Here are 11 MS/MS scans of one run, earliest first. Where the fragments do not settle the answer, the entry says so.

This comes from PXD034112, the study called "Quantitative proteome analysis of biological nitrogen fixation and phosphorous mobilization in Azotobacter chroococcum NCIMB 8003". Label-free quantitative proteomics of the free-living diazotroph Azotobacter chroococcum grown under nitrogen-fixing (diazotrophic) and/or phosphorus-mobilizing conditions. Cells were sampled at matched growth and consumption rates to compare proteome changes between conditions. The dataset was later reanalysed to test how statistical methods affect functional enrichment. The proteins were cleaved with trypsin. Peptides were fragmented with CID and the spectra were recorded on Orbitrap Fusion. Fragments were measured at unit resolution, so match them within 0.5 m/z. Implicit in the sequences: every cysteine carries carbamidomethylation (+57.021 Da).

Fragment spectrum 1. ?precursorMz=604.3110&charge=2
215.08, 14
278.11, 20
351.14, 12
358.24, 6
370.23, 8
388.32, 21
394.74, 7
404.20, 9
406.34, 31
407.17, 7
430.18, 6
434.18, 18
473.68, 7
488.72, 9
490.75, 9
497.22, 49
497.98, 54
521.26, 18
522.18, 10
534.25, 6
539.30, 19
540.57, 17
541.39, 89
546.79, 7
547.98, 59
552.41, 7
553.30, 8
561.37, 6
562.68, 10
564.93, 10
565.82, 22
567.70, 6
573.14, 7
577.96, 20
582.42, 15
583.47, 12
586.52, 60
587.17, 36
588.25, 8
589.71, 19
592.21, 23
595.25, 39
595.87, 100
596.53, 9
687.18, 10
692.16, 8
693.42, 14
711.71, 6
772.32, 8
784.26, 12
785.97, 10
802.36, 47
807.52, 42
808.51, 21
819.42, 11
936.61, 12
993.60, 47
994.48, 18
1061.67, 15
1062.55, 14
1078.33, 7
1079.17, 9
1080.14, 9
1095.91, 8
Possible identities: {"LTGENTADKMK": "99%"}
Modified residues: none | Error: +13.2 ppm | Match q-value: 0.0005
Labelled peaks: 547.98 is y10++ | 497.22 is y9++ or b5-H2O | 993.60 is y9 | 802.36 is b8 | 807.52 is y7 | 595.25 is p-H2O++ | 406.34 is y3 | 592.21 is y5 | 388.32 is y3-H2O | 808.51 is y7 isotope | 278.11 is y2 | 994.48 is y9 isotope | 521.26 is y4 | 1061.67 is b10 | 693.42 is y6 | 215.08 is b2 | 936.61 is y8 | 784.26 is b8-H2O | 687.18 is b7 | 404.20 is y7++ | 407.17 is y3 isotope

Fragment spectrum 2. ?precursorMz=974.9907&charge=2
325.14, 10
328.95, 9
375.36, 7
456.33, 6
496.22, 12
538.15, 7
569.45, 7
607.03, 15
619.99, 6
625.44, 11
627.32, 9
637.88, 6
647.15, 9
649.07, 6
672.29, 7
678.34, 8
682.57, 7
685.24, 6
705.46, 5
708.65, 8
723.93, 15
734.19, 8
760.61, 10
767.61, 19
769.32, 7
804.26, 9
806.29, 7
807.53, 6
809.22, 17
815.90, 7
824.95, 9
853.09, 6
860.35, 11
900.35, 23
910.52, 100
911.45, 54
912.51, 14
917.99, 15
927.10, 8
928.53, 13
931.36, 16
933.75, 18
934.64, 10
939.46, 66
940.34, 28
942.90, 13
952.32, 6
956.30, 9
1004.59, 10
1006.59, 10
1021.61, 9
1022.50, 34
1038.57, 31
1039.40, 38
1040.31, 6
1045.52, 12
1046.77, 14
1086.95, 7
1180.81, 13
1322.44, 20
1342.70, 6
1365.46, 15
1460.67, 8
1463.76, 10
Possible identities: {"SQEAPANAAAQPAGPTPGSAR": "90%"}
Modified residues: none | Error: +13.8 ppm | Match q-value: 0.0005
Labelled peaks: 910.52 is y10 | 1039.40 is b11 | 1022.50 is b11-NH3 | 1038.57 is y11 | 767.61 is y17++ | 1180.81 is y13 | 496.22 is b5-NH3 | 1021.61 is b11-H2O or y11-NH3 | 769.32 is b8 | 685.24 is y7 | 1040.31 is b11 isotope

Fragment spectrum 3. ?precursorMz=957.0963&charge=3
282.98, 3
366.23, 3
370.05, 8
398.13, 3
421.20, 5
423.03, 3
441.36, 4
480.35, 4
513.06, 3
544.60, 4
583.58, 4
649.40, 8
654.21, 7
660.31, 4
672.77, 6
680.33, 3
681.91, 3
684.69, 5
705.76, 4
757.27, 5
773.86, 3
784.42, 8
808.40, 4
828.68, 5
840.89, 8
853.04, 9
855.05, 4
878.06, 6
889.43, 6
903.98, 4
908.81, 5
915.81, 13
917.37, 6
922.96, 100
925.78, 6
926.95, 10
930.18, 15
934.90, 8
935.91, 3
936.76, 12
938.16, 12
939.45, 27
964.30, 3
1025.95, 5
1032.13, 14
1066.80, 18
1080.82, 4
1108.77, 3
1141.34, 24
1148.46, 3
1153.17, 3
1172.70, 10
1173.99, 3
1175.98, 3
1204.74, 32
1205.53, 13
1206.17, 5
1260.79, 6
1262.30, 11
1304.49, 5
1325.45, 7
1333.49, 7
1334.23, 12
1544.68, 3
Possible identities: {"GM[+15.9949]GSLGAM[+15.9949]AQTQGSSDRYFQDSSAGAEK": "90%"}
Modified residues: oxidation on M2 and oxidation on M8 | Error: +13.2 ppm | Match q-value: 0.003
Labelled peaks: 1204.74 is y23++ | 1066.80 is y20++ | 915.81 is b18++ | 938.16 is y27+++ | 1262.30 is b25++ | 853.04 is y16++ | 649.40 is y7 | 784.42 is y22+++ | 1304.49 is y25++ | 808.40 is b9 | 1175.98 is y22++ | 1148.46 is b12-NH3

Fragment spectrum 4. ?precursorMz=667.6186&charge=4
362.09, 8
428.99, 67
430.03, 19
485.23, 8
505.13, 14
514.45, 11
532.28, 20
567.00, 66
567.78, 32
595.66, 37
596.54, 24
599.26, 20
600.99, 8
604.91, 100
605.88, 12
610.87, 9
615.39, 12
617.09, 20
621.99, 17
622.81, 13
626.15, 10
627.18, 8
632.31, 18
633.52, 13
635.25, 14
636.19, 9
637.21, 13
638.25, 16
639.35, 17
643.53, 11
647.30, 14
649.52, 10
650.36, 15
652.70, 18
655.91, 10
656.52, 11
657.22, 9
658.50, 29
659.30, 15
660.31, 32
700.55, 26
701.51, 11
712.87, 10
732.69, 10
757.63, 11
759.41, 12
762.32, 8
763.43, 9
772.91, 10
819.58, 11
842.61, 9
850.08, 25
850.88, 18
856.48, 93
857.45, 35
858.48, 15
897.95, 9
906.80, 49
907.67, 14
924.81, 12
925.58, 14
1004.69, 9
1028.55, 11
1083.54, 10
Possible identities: {"AALKALNHPSMQHLGELPVQQQTR": "99%"}
Modified residues: none | Error: +14.2 ppm | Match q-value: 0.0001
Labelled peaks: 604.91 is b17+++ | 856.48 is y7 | 428.99 is y7++ | 567.00 is b16+++ | 906.80 is b17++ | 857.45 is y7 isotope | 660.31 is y5 | 700.55 is b13++ | 850.08 is b16++ | 532.28 is y4 | 759.41 is y6 | 819.58 is b8 | 1004.69 is b19++

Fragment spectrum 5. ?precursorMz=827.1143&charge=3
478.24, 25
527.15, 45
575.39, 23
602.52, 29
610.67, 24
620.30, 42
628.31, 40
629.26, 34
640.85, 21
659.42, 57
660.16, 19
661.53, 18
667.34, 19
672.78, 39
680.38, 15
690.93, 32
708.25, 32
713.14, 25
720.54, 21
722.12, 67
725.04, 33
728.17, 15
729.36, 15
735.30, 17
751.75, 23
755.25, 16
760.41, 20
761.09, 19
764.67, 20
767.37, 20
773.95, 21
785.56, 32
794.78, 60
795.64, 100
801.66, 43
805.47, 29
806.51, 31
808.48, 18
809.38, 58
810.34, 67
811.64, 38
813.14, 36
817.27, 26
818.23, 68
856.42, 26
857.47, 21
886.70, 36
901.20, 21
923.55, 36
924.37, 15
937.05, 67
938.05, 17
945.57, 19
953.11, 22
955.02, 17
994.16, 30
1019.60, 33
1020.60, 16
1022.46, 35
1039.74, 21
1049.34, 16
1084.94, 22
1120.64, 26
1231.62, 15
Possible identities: {"EAHVGLTGGTPNNLVYIDGKPAQK": "90%"}
Modified residues: none | Error: +13.9 ppm | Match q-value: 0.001
Labelled peaks: 937.05 is y18++ | 628.31 is y6 | 886.70 is y17++ | 923.55 is b10 | 1022.46 is y20++ | 1019.60 is y9 | 708.25 is b7 | 856.42 is y8 | 955.02 is b19++ | 924.37 is b10 isotope | 1231.62 is y11

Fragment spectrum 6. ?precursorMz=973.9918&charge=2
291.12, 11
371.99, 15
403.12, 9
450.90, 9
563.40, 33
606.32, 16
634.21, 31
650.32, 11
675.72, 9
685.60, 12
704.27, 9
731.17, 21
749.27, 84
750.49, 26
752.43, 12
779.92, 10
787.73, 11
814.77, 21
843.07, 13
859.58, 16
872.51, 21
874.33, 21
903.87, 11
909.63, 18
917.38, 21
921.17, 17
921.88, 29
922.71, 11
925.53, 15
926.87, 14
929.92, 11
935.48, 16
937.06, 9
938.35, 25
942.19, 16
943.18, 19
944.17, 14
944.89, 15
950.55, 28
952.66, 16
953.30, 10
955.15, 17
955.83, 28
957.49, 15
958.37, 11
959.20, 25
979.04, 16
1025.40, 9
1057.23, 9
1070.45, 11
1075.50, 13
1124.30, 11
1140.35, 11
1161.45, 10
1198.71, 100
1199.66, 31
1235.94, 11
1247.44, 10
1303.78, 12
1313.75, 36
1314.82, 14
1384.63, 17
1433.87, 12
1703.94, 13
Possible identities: {"AYAGEAADPQTPTPYVAPK": "90%"}
Modified residues: none | Error: +13.8 ppm | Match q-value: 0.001
Labelled peaks: 1198.71 is y11 | 749.27 is b8 | 1313.75 is y12 | 563.40 is b6 | 634.21 is b7 | 1199.66 is y11 isotope | 872.51 is y8 | 731.17 is b8-H2O | 1384.63 is y13 | 606.32 is a7 | 957.49 is b10-NH3 | 1314.82 is y12 isotope | 1703.94 is b17 | 1075.50 is b11 | 958.37 is b10-NH3 isotope

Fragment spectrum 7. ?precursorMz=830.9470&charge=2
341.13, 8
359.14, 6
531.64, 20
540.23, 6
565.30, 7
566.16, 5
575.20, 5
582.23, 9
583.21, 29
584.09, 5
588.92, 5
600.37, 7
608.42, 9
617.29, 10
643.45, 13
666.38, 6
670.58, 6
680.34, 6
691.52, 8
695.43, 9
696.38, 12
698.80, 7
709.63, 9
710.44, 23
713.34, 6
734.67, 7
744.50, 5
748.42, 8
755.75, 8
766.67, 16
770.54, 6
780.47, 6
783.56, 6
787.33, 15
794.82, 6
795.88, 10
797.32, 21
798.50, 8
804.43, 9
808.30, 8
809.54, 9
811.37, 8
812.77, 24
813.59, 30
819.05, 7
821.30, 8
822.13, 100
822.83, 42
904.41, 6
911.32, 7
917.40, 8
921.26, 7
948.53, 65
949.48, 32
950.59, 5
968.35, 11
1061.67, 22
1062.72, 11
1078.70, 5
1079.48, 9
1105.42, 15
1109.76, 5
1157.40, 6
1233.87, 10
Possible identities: {"QLGEGDLPAATASFKR": "99%"}
Modified residues: none | Error: +12.9 ppm | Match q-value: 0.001
Labelled peaks: 822.13 is p-H2O++ | 948.53 is y9 | 822.83 is p-NH3++ | 949.48 is y9 isotope | 583.21 is b6-NH3 | 710.44 is y14++ | 1061.67 is y10 | 531.64 is y10++ | 696.38 is b7-NH3 | 1062.72 is y10 isotope | 1233.87 is y12 | 617.29 is y12++ | 608.42 is y5 | 695.43 is b7-H2O | 582.23 is b6-H2O | 709.63 is y6 | 691.52 is y6-H2O | 600.37 is b6 | 713.34 is b7 | 780.47 is y7 | 584.09 is b6-NH3 isotope | 588.92 is y11++

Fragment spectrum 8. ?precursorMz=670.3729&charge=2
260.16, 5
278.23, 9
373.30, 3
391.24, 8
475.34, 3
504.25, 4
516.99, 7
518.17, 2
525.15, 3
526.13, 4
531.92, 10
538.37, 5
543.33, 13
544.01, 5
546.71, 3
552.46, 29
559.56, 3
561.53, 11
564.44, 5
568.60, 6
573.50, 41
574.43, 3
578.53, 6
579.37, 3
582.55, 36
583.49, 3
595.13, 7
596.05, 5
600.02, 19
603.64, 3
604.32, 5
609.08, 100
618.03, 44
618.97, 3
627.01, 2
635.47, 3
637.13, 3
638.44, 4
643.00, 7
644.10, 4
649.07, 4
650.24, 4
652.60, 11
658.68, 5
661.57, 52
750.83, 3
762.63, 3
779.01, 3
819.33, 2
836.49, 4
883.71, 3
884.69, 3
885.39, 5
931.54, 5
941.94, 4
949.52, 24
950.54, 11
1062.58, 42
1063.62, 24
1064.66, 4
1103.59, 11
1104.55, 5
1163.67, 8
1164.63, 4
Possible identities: {"ALAGEHVGTIITAS": "75%", "ALAGEHVGTLITAS": "20%"}
Mass alone cannot separate the I and L versions.
Labelled peaks (best match): 661.57 is p-H2O++ | 618.03 is b13++ | 1062.58 is b11 | 573.50 is b12-H2O++ | 582.55 is b12++ | 1063.62 is b11 isotope | 949.52 is b10 | 950.54 is b10 isotope | 531.92 is b11++ | 278.23 is y3 | 391.24 is y4 | 1163.67 is b12 | 931.54 is b10-H2O | 260.16 is y3-H2O | 1164.63 is b12 isotope | 836.49 is b9 | 504.25 is y5 | 373.30 is y4-H2O

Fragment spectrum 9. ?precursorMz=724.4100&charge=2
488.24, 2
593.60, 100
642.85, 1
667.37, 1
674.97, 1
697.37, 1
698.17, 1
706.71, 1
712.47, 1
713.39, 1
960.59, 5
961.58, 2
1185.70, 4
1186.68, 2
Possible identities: {"VYPGAPYELVLAR": "90%"}
Modified residues: none | Error: +12.7 ppm | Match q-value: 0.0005
Labelled peaks: 593.60 is y11++ | 960.59 is y8 | 1185.70 is y11 | 961.58 is y8 isotope | 488.24 is b5 | 1186.68 is y11 isotope

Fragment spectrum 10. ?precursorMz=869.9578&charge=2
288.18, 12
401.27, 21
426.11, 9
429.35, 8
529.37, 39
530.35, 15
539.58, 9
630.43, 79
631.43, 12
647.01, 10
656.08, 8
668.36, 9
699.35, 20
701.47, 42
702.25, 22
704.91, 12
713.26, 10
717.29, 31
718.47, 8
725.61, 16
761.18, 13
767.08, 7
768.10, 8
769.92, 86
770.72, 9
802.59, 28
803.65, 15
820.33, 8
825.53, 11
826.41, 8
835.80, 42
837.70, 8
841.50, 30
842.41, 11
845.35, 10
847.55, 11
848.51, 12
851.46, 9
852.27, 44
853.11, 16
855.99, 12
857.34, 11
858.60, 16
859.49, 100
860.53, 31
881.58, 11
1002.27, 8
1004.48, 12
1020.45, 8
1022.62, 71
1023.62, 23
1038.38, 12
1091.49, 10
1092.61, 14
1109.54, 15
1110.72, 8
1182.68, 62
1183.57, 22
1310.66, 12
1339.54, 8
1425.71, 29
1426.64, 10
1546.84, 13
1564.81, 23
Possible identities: {"SIIDQCYGTATQLLR": "99%"}
Modified residues: only the fixed ones | Error: +16.7 ppm | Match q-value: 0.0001
Labelled peaks: 859.49 is y8 | 769.92 is y13++ | 630.43 is y5 | 1022.62 is y9 | 1182.68 is y10 | 701.47 is y6 | 529.37 is y4 | 717.29 is b6 | 860.53 is y8 isotope | 841.50 is y8-H2O | 1425.71 is y12 | 802.59 is y7 | 1023.62 is y9 isotope | 1564.81 is b14 | 1183.57 is y10 isotope | 401.27 is y3 or a4 | 699.35 is b6-H2O | 803.65 is y7 isotope | 1109.54 is b10 | 530.35 is y4 isotope | 1546.84 is b14-H2O | 631.43 is y5 isotope | 1310.66 is y11 | 288.18 is y2 | 1038.38 is b9 | 842.41 is y8-H2O isotope | 1426.64 is y12 isotope | 647.01 is y11-H2O++ | 1091.49 is b10-H2O | 718.47 is b6 isotope | 429.35 is b4 | 656.08 is y11++ | 1110.72 is b10 isotope | 1020.45 is b9-H2O

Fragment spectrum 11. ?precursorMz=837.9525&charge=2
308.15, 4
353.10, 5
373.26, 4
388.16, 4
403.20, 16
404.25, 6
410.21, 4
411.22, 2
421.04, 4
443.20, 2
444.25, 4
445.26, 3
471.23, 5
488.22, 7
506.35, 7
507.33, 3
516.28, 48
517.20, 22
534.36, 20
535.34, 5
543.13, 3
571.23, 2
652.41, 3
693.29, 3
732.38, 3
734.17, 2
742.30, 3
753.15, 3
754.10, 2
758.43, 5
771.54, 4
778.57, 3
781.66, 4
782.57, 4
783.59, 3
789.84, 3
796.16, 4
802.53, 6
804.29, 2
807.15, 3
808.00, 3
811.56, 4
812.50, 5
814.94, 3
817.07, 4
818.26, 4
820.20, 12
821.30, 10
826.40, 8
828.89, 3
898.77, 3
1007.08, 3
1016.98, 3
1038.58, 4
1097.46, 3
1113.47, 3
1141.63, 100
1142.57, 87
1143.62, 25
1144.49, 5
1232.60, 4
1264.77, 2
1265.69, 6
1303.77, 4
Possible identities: {"GVYTIPFDPAAVAPEK": "90%"}
Modified residues: none | Error: +14.3 ppm | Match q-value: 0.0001
Labelled peaks: 1141.63 is y11 | 1142.57 is y11 isotope | 516.28 is b5-H2O | 517.20 is b5-H2O isotope | 534.36 is b5 | 403.20 is b4-H2O | 506.35 is a5 | 404.25 is b4-H2O isotope | 535.34 is b5 isotope | 782.57 is y8 | 444.25 is y4 | 373.26 is y3 | 778.57 is b7